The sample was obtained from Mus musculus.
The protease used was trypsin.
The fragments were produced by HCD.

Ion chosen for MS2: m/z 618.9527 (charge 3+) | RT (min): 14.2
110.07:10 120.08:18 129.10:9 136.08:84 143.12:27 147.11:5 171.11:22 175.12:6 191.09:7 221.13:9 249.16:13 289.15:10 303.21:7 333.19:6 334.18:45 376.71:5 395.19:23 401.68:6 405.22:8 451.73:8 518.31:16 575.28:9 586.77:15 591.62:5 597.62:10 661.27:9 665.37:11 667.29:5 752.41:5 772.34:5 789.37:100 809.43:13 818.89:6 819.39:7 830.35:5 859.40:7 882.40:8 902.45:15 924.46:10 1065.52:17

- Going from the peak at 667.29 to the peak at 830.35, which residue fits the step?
  Subtraction gives 163.06, which matches the residue mass of tyrosine (Y) (163.06).

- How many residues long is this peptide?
  15 residues long.

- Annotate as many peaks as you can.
  147.11 -> y1; 303.21 -> y2; 518.31 -> y4; 665.37 -> y5; 333.19 -> y5 2+; 752.41 -> y6; 376.71 -> y6 2+; 809.43 -> y7; 405.22 -> y7 2+; 924.46 -> y8; 818.89 -> y13 2+; 667.29 -> b5; 830.35 -> b6; 129.10 -> y1-H2O; 191.09 -> a2; 597.62 -> p-CH4SO 3+; 120.08 -> F immonium; 136.08 -> Y immonium; 819.39 -> y13 2+ M+1

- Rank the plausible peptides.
    M(ox)AYREYTDGSFTNRK: confident

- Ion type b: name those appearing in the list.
  b5 and b6.

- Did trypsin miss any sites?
  Yes: after R4 and R14 (2 in all).

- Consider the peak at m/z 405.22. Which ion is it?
  Peak at m/z 405.22, assigned y7 2+: the last 7 residues (GSFTNRK), charge 2+.